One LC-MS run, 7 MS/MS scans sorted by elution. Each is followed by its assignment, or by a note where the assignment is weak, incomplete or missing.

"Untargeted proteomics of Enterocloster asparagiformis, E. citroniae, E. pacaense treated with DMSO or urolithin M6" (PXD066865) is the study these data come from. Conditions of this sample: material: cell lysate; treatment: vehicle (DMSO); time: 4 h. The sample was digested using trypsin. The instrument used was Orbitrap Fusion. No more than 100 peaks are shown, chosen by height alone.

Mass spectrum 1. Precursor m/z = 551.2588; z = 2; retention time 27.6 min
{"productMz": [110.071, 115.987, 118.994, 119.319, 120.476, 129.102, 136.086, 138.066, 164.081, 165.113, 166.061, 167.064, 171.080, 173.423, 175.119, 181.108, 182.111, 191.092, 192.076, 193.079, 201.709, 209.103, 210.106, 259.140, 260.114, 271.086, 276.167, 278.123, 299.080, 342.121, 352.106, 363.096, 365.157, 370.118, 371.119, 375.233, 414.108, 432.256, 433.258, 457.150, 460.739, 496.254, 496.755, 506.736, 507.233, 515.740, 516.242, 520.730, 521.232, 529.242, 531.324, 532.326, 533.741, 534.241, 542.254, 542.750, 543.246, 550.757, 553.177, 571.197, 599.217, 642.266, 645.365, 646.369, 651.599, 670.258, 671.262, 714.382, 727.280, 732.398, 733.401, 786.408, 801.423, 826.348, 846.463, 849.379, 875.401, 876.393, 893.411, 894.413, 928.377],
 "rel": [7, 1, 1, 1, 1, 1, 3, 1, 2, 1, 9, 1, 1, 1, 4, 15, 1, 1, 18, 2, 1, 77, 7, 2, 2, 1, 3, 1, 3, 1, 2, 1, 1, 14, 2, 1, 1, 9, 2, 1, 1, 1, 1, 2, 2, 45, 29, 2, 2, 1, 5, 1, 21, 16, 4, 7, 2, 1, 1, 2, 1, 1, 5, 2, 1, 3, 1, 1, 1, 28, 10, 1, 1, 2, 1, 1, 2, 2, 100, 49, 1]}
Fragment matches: y1 +R (175.119), y2 +T (276.167), y3 +V (375.233), y4 +G (432.256), y5 +V (531.324), y6 +N (645.365), y7 +S (732.398), y8 +C[+58.0055] (893.411), y9²⁺ +H (515.740), b2 +AH (209.103), b3 +C[+58.0055] (370.118), b4 +S (457.150), b5 +N (571.197), b6 +V (670.258), b7 +G (727.280), b8 +V (826.348), y2-NH3 (259.140), y7-H2O (714.382), y8-H2O (875.401), y8-NH3 (876.393), y9-H2O²⁺ (506.736), b2-H2O (191.092), b3-H2O (352.106), b5-H2O (553.177), a2 (181.108), a3 (342.121), a6 (642.266), precursor-H2O²⁺ (542.254), precursor-NH3²⁺ (542.750), internal-HC[+58.0055]-CO (271.086), internal-HC[+58.0055] (299.080), internal-C[+58.0055]SN (363.096), immonium H (110.071), a2 iso1 (182.111), b2 iso1 (210.106), b3 iso1 (371.119), y4 iso1 (433.258), y9-H2O²⁺ iso1 (507.233), y9²⁺ iso1 (516.242), y5 iso1 (532.326), y6 iso1 (646.369), b6 iso1 (671.262), y7 iso1 (733.401), y8 iso1 (894.413)
Plausible peptides:
1. AHC[+58.0055]SNVGVTR (90%)

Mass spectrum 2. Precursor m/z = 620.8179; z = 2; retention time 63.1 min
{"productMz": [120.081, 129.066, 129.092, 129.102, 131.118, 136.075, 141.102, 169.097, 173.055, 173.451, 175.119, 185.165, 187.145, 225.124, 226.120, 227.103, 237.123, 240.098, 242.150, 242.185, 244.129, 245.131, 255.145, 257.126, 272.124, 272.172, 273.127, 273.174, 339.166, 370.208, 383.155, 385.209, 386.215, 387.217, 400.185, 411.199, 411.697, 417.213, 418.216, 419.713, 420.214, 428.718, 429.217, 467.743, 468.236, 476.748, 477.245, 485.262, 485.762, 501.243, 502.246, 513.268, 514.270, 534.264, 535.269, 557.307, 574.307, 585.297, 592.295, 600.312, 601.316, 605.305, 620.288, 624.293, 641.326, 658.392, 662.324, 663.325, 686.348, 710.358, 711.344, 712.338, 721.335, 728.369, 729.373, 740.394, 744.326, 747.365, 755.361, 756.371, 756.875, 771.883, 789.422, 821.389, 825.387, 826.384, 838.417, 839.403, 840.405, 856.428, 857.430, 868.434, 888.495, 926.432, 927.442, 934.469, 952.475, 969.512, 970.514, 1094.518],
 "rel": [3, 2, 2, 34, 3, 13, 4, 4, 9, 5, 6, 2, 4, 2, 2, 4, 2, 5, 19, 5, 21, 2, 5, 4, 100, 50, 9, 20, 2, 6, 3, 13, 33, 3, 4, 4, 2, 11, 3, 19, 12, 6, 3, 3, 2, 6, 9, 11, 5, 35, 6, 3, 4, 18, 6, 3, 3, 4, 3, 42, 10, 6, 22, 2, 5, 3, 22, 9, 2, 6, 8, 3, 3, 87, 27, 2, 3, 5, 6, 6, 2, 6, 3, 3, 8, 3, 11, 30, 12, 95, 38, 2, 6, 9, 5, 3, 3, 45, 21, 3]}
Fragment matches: y1 +R (175.119), y2 +P (272.172), y3 +N (386.215), y4 +D (501.243), y5 +V (600.312), y6 +Q (728.369), y7 +Q (856.428), y7²⁺ (428.718), y8 +I (969.512), y8²⁺ (485.262), b2 +DG (173.055), b3 +V (272.124), b4 +I (385.209), b5 +Q (513.268), b6 +Q (641.326), b7 +V (740.394), y2-NH3 (255.145), y6-H2O (710.358), y6-NH3 (711.344), y7-H2O (838.417), y7-NH3 (839.403), y7-H2O²⁺ (419.713), y8-NH3²⁺ (476.748), a3 (244.129), internal-IQ (242.150), internal-QQ (257.126), internal-IQQ (370.208), a3 iso1 (245.131), b3 iso1 (273.127), y2 iso1 (273.174), y3 iso1 (387.217), y7-H2O²⁺ iso1 (420.214), y7²⁺ iso1 (429.217), y8²⁺ iso1 (485.762), y4 iso1 (502.246), y5 iso1 (601.316), y6 iso1 (729.373), y7-NH3 iso1 (840.405), y7 iso1 (857.430), y8 iso1 (970.514)
Plausible peptides:
1. DGVIQQVDNPR (99%)
Molecular formula: C51H85N17O19
Error: +0.4 ppm
Source protein: ABC transporter, ATP-binding protein (CLOSTASPAR_02609, C0D028)

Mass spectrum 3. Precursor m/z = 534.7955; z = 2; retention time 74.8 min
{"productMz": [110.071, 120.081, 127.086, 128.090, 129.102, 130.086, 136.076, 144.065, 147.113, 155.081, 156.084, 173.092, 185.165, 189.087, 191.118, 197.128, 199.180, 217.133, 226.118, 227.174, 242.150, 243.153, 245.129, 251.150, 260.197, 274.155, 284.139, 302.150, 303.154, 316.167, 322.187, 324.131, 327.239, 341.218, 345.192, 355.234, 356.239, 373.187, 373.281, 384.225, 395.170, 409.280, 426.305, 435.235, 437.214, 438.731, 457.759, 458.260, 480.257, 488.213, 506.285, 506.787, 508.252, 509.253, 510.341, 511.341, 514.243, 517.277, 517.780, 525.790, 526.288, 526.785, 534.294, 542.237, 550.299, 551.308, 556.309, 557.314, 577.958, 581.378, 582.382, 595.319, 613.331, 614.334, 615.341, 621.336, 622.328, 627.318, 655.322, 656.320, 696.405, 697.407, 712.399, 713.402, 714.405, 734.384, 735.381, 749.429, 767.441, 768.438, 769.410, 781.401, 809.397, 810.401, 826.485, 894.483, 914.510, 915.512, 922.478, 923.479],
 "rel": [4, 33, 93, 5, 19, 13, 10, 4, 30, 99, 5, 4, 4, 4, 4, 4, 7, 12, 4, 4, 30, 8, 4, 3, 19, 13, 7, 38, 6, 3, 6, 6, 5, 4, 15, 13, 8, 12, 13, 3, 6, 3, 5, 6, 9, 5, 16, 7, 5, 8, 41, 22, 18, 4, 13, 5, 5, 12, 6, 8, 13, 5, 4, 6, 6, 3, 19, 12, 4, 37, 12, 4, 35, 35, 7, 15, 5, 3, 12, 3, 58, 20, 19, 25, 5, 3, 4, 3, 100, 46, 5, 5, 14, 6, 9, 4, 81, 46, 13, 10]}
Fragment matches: y1 +K (147.113), y2 +L (260.197), y3 +L (373.281), y4 +H (510.341), y5 +A (581.378), y6 +D (696.405), y7 +A (767.441), y7²⁺ (384.225), y8 +F (914.510), y8²⁺ (457.759), y9²⁺ +P (506.285), b2 +GP (155.081), b3 +F (302.150), b4 +A (373.187), b5 +D (488.213), b8 +AHL (809.397), b9 +L (922.478), y1-H2O (129.102), y1-NH3 (130.086), y7-H2O (749.429), b3-H2O (284.139), a2 (127.086), a3 (274.155), a4 (345.192), a8 (781.401), a9 (894.483), precursor-H2O²⁺ (525.790), precursor-NH3²⁺ (526.288), internal-LL-CO (199.180), internal-PF-CO (217.133), internal-LL (227.174), internal-PF (245.129), internal-HL (251.150), internal-PFA (316.167), internal-AHL (322.187), internal-DAH (324.131), internal-ADAH (395.170), internal-DAHL (437.214), immonium H (110.071), immonium F (120.081), a2 iso1 (128.090), b2 iso1 (156.084), b3 iso1 (303.154), y8²⁺ iso1 (458.260), y9²⁺ iso1 (506.787), y4 iso1 (511.341), precursor-NH3²⁺ iso1 (526.785), y5 iso1 (582.382), y6 iso1 (697.407), b8 iso1 (810.401), y8 iso1 (915.512), b9 iso1 (923.479)
Plausible peptides:
1. GPFADAHLLK (99%)
Molecular formula: C50H77N13O13
Error: +0.1 ppm

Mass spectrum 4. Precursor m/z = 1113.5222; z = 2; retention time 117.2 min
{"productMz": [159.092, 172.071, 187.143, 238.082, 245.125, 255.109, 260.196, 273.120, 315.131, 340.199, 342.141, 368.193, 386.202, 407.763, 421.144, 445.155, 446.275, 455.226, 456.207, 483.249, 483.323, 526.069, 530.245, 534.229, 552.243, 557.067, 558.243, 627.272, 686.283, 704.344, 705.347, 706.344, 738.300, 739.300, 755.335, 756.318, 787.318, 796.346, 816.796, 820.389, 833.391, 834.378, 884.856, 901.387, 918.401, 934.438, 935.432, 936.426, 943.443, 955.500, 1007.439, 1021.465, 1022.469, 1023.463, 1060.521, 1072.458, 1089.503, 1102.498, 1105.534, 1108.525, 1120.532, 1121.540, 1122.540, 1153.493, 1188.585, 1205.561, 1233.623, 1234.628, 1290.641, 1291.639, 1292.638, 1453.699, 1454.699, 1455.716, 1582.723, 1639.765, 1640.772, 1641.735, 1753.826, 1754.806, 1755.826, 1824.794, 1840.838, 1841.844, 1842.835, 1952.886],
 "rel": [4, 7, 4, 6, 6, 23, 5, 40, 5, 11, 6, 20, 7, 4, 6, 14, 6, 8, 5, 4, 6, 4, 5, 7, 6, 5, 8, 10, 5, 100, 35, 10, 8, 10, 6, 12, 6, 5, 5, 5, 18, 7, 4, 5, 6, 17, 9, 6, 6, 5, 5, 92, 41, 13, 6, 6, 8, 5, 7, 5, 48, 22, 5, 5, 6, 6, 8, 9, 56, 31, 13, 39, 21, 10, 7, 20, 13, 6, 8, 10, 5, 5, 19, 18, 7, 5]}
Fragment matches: y2 +IK (260.196), y3 +W (446.275), y5 +PC[+58.0055] (704.344), y6 +E (833.391), y7 +T (934.438), y8 +S (1021.465), y9 +V (1120.532), y10 +L (1233.623), y11 +G (1290.641), y12 +Y (1453.699), y13 +E (1582.723), y14 +G (1639.765), y14²⁺ (820.389), y15 +N (1753.826), y16 +S (1840.838), b2 +GN (172.071), b3 +T (273.120), b4 +I (386.202), b12 (1205.561), b3-H2O (255.109), b4-H2O (368.193), b5-H2O (455.226), b5-NH3 (456.207), b7-NH3 (627.272), b8-H2O (755.335), b8-NH3 (756.318), b9-H2O (918.401), a3 (245.125), internal-PC[+58.0055]W (445.155), immonium W (159.092), y5 iso1 (705.347), y5 iso2 (706.344), y8 iso1 (1022.469), y9 iso1 (1121.540), y9 iso2 (1122.540), y10 iso1 (1234.628), y11 iso1 (1291.639), y11 iso2 (1292.638), y12 iso1 (1454.699), y14 iso1 (1640.772), y16 iso1 (1841.844), y16 iso2 (1842.835)
Plausible peptides:
1. GNTISNGEYGLVSTEPC[+58.0055]WIK (90%)
Source protein: Large ribosomal subunit protein uL16 (rplP, A0A3E2V8F7)

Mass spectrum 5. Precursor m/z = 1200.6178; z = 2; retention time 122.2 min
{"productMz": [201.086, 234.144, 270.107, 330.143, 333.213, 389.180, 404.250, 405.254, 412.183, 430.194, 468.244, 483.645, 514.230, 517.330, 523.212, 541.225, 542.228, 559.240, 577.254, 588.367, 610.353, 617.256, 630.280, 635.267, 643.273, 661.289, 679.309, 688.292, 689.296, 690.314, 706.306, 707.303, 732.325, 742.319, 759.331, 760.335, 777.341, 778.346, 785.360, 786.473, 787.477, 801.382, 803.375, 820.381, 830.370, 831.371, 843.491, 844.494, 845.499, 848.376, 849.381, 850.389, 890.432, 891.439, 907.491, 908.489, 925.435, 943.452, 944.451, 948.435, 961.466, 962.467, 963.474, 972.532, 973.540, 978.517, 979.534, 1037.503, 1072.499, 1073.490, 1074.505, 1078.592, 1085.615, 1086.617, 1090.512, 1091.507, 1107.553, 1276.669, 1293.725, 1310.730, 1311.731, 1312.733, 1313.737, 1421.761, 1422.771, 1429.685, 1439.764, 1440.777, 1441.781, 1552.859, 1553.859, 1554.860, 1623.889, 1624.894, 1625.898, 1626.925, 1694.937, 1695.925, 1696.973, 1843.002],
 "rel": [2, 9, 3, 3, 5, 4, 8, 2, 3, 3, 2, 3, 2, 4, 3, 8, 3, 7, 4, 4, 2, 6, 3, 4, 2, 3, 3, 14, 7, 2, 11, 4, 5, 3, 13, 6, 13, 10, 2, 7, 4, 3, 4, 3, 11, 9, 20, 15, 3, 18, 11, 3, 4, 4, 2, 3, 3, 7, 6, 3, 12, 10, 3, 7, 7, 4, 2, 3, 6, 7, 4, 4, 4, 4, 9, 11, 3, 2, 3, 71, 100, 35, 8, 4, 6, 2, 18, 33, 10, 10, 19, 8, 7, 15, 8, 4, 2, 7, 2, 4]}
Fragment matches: y2 +SK (234.144), y3 +V (333.213), y4 +A (404.250), y5 +L (517.330), y6 +A (588.367), y8 +PT (786.473), y9 +G (843.491), y10 +E (972.532), y11 +L (1085.615), y13 +PQ (1310.730), y14 +E (1439.764), y15 +L (1552.859), y16 +A (1623.889), y17 +A (1694.937), b5 (430.194), b6 +E (559.240), b7 +F (706.306), b8 +A (777.341), b9 +A (848.376), b10 +L (961.466), b11 +E (1090.512), y13-NH3 (1293.725), y14-H2O (1421.761), b5-H2O (412.183), b6-H2O (541.225), b7-H2O (688.292), b8-H2O (759.331), b9-H2O (830.370), b10-H2O (943.452), b11-H2O (1072.499), a9 (820.381), internal-AE (201.086), internal-LEPQ (468.244), y4 iso1 (405.254), b6-H2O iso1 (542.228), b7-H2O iso1 (689.296), b7 iso1 (707.303), b8-H2O iso1 (760.335), b8 iso1 (778.346), y8 iso1 (787.477), b9-H2O iso1 (831.371), y9 iso1 (844.494), y9 iso2 (845.499), b9 iso1 (849.381), b9 iso2 (850.389), b10-H2O iso1 (944.451), b10 iso1 (962.467), b10 iso2 (963.474), y10 iso1 (973.540), y11 iso1 (1086.617), b11 iso1 (1091.507), y13 iso1 (1311.731), y13 iso2 (1312.733), y13 iso3 (1313.737)
Plausible peptides:
1. AAEGTEFAALEPQLEGPTALAVSK (99%)
Molecular formula: C106H170N26O37
Error: -0.4 ppm

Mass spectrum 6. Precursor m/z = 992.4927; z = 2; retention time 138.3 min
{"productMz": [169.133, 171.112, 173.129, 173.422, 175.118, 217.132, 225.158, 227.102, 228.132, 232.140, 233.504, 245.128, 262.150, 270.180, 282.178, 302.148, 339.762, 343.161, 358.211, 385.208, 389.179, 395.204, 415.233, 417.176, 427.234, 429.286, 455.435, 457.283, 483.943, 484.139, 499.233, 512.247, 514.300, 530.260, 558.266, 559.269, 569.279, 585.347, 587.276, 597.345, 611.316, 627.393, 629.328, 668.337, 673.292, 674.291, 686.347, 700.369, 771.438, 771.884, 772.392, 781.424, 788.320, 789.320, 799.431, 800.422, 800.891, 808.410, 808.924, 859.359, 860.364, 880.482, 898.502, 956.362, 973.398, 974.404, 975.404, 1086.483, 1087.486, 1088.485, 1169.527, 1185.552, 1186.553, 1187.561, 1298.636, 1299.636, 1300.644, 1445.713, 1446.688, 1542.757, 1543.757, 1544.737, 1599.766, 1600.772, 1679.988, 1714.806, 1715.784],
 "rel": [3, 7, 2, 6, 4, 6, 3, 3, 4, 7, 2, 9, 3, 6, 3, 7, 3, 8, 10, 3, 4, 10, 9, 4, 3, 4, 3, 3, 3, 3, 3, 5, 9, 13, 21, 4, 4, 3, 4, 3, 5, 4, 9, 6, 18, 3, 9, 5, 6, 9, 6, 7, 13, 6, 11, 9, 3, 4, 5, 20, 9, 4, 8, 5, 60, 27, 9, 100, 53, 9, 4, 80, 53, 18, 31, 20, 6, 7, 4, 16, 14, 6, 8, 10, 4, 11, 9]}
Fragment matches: y1 +R (175.118), y2 +G (232.140), y3 +Y (395.204), y4 +Y (558.266), y5 +D (673.292), y6 +D (788.320), y7 +A (859.359), y8 +N (973.398), y9 +I (1086.483), y10 +V (1185.552), y11 +L (1298.636), y12 +F (1445.713), y13 +P (1542.757), y13²⁺ (771.884), y14 +G (1599.766), y15 +D (1714.806), b2 +GL (171.112), b3 +V (270.180), b4 +D (385.208), b7 +GPF (686.347), b8 +L (799.431), b9 +V (898.502), b7-H2O (668.337), b8-H2O (781.424), a8 (771.438), internal-PF-CO (217.132), internal-IN (228.132), internal-PF (245.128), internal-GPF (302.148), internal-PFL (358.211), internal-GPFL (415.233), internal-DGPF (417.176), internal-PFLV (457.283), y4 iso1 (559.269), y5 iso1 (674.291), y13²⁺ iso1 (772.392), y6 iso1 (789.320), y7 iso1 (860.364), y8 iso1 (974.404), y8 iso2 (975.404), y9 iso1 (1087.486), y9 iso2 (1088.485), y10 iso1 (1186.553), y10 iso2 (1187.561), y11 iso1 (1299.636), y11 iso2 (1300.644), y13 iso1 (1543.757), y14 iso1 (1600.772)
Plausible peptides:
1. GLVDGPFLVINADDYYGR (99%)
Molecular formula: C91H134N22O28
Error: -1.5 ppm
Source protein: Nucleotidyltransferase (ABID13_001923, A0AA41K4Y9)

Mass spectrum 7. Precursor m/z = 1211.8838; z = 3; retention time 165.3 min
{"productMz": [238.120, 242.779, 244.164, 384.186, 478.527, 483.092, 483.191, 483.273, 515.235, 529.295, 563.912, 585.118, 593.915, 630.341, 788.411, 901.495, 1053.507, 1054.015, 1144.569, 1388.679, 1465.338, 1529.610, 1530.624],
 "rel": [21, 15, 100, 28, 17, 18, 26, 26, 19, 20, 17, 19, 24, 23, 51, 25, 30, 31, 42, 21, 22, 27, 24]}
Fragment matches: y2 +PK (244.164), y5 +GDI (529.295), y6 +T (630.341), y8 +SA (788.411), y9 +L (901.495), y11 +NE (1144.569), b14 (1529.610), internal-PSAQ (384.186), b14 iso1 (1530.624)
Plausible peptides:
1. LGADTGYDC[+58.0055]INNYAPSAQMADFLNELSATGDIPK (60%)